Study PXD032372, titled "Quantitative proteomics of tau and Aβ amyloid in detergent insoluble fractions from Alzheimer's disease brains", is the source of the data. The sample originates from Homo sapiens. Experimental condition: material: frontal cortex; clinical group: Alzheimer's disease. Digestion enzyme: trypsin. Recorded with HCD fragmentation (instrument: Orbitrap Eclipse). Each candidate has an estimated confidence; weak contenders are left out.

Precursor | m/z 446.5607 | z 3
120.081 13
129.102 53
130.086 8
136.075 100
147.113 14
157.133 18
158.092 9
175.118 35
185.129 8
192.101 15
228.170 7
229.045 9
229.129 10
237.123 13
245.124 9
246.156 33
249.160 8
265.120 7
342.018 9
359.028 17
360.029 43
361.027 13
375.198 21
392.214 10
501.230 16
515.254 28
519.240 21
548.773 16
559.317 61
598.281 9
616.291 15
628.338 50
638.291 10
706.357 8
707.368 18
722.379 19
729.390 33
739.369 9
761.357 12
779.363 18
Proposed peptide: SKSDTPYLAEAR
Assignment confidence: 98%
Theoretical neutral mass: 1336.6623 Da; Precursor error: -1.5 ppm; Explained intensity: 48%; Bonds covered: 6 of 11; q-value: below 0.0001; From protein: Phosphatase and actin regulator 1 (PHACTR1, Q9C0D0); Species: Homo sapiens; Precursor neutral mass: 1336.660 Da; Order taken from the database: S1-T5, L8-A9
Labelled peaks:
* 136.08 = imm. Y
* 157.13 = LA-CO internal
* 158.09 = y1-NH3
* 175.12 = y1
* 185.13 = LA internal
* 229.13 = y2-NH3
* 246.16 = y2
* 375.20 = y3
* 501.23 = b5-H2O
* 519.24 = b5
* 559.32 = y5
* 598.28 = b6-H2O
* 616.29 = b6
* 722.38 = y6
* 779.36 = b7